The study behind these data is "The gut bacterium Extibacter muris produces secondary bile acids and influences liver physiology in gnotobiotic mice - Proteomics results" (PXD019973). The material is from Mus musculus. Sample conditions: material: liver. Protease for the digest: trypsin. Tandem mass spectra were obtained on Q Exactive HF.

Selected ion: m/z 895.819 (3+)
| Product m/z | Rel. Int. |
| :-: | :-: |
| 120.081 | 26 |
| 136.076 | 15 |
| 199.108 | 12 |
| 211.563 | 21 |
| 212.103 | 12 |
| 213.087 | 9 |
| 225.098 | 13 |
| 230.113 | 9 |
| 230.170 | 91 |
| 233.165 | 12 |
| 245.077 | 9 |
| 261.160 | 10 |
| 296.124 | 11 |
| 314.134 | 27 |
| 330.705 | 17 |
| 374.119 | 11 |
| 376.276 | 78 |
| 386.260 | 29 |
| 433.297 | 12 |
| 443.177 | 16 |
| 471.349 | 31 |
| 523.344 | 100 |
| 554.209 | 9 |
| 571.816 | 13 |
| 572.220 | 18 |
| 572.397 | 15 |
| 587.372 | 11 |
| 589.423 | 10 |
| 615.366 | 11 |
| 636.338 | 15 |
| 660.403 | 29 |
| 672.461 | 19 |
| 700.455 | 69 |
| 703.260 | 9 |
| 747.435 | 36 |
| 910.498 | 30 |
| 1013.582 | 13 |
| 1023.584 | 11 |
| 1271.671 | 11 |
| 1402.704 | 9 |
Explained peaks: y1 (376.276), y2 (523.344), y3 (660.403), y3²⁺ (330.705), y4 (747.435), y5 (910.498), y6 (1023.584), b2 (471.349), b3 (572.397), b4 (700.455), b7 (1013.582), b8²⁺ (571.816), b9 (1271.671), b9²⁺ (636.338), b10 (1402.704), a4 (672.461), internal PT (199.108), internal TQ-H2O (212.103), internal SH (225.098), internal TQ (230.113), internal LF-CO (233.165), internal DE (245.077), internal LF (261.160), internal PTD-H2O (296.124), internal PTD (314.134), internal DEE (374.119), internal PTDE (443.177), internal PTDEE (572.220), internal K[TMT6plex]TQ (587.372), internal PTDEEM (703.260), imm(F) (120.081), imm(Y) (136.076), tag ion (230.170)
Candidate: LK[TMT6plex]TQPTDEEMLFIYSHFK[TMT6plex] [99%]
Theoretical neutral mass: 2684.4290 Da
Explained intensity: 89%
Bonds covered: 13 of 17
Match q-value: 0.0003
Taxon: Mus musculus